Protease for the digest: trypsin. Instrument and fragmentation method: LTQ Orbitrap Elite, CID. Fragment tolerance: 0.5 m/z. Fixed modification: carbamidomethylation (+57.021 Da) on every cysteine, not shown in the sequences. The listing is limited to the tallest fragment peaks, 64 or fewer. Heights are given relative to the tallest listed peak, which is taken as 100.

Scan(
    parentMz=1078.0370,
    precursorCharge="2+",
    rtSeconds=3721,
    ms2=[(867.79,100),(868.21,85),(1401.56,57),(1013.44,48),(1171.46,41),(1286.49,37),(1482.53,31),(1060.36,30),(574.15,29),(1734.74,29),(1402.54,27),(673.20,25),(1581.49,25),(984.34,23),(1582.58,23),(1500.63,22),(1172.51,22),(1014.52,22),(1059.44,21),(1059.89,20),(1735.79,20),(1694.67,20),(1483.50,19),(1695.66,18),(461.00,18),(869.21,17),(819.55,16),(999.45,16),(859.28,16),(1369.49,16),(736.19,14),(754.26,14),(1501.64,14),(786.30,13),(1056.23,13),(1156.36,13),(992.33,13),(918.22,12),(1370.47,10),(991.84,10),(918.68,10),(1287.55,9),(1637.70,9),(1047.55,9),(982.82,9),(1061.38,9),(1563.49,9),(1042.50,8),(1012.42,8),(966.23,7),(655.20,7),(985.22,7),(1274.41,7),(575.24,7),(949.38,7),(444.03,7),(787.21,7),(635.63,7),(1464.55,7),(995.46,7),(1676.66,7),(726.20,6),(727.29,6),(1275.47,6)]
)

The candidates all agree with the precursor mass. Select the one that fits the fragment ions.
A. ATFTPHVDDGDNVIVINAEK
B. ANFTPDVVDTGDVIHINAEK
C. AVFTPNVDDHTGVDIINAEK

Choice A, ATFTPHVDDGDNVIVINAEK.

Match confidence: confident, 99%
Assignments: 867.79: y(16)++; 1401.56: y(13); 1171.46: y(11); 1286.49: y(12); 1482.53: b(14); 574.15: y(5); 1734.74: y(16); 1402.54: y(13) M+1; 673.20: y(6); 1581.49: b(15); 984.34: b(9); 1582.58: b(15) M+1; 1500.63: y(14); 1172.51: y(11) M+1; 1735.79: y(16) M+1; 1694.67: b(16); 1483.50: b(14) M+1; 1695.66: b(16) M+1; 461.00: y(4); 819.55: y(15)++; 999.45: y(9); 1369.49: b(13); 736.19: b(7)-H2O; 754.26: b(7); 1501.64: y(14) M+1; 786.30: y(7); 1156.36: b(11); 992.33: y(18)++; 918.22: y(17)++; 1370.47: b(13) M+1; 1287.55: y(12) M+1; 1637.70: y(15); 982.82: y(18)-H2O++; 1563.49: b(15)-H2O; 1042.50: y(19)++; 966.23: b(9)-H2O; 985.22: b(9) M+1; 575.24: y(5) M+1; 444.03: y(4)-NH3; 787.21: y(7) M+1; 635.63: b(12)++; 1464.55: b(14)-H2O; 1676.66: b(16)-H2O; 726.20: a(7)